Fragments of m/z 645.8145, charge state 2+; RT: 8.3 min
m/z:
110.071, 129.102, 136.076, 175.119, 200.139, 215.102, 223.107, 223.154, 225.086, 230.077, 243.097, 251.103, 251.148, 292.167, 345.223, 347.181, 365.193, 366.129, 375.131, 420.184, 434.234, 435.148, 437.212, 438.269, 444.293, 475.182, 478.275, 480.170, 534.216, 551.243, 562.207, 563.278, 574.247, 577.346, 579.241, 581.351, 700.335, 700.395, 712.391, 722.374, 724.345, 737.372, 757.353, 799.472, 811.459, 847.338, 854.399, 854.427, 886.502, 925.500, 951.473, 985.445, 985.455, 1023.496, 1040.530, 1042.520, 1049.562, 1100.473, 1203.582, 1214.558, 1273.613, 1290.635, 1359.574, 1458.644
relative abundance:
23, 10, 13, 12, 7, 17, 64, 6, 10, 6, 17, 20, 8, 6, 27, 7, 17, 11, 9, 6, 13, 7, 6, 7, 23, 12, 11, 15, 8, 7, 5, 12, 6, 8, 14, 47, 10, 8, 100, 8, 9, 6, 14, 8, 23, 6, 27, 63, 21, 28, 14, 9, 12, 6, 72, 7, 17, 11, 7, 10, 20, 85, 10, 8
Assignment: SYDNVMHVGLR
Match probability: 99%
Next best: -
PTMs: none | Calculated monoisotopic mass: 1289.6187 Da | Precursor mass error: -3.3 ppm | Cleavages seen: 9 of 10 | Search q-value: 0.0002 | Measured neutral mass: 1289.614 Da
Ion assignments: y_6 712.391, y_9 1040.530, a_2 223.107, y_5 581.351, y_8 925.500, y_3 345.223, y_4 444.293, immonium H 110.071, y_7 811.459, b_2 251.103, b_4 480.170, b_5 579.241, immonium Y 136.076, y_1 175.119, b_3 366.129, y_10 1203.582, a_5 551.243, b_7 847.338, y_9-NH3 1023.496, internal DN 230.077, b_5-NH3 562.207

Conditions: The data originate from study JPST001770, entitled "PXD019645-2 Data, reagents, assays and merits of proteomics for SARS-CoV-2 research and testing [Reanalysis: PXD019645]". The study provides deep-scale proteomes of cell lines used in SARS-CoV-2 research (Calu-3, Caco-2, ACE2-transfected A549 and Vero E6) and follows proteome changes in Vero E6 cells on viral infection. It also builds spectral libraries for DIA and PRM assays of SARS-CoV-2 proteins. Proteolysis: trypsin. These spectra were measured on Orbitrap Fusion Lumos.